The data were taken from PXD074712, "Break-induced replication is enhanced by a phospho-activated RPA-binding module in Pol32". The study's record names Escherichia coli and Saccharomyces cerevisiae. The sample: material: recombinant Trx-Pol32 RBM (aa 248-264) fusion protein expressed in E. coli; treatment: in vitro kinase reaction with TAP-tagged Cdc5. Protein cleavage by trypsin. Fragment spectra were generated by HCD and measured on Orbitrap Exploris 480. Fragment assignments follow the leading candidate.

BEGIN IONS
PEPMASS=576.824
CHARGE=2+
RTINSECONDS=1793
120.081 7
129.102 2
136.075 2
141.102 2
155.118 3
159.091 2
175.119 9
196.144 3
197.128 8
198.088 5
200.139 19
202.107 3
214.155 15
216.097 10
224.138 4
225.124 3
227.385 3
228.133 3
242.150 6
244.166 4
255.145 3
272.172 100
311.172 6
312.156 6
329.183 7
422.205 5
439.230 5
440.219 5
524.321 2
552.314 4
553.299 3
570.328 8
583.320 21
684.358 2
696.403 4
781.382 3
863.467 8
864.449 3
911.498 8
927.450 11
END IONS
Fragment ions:
175.119: y1
272.172: y2
583.320: y5
696.403: y6
911.498: y8
242.150: b2
329.183: b3
570.328: b5
255.145: y2-NH3
224.138: b2-H2O
225.124: b2-NH3
311.172: b3-H2O
312.156: b3-NH3
439.230: b4-H2O
552.314: b5-H2O
553.299: b5-NH3
863.467: b8-H2O
864.449: b8-NH3
214.155: a2
197.128: int PV
198.088: int SQ-H2O
216.097: int SQ
Ranking:
* QLSQLPVDPR (very strong, 99%)
Mods: none; Intensity explained: 75%; Bonds covered: 6 of 9; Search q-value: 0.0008; Source protein: ATP-dependent RNA helicase HrpA (hrpA, P43329); Taxon: Escherichia coli; Precursor neutral mass: 1151.633 Da; Stretches of unproven order: Q1-L2, P6-D8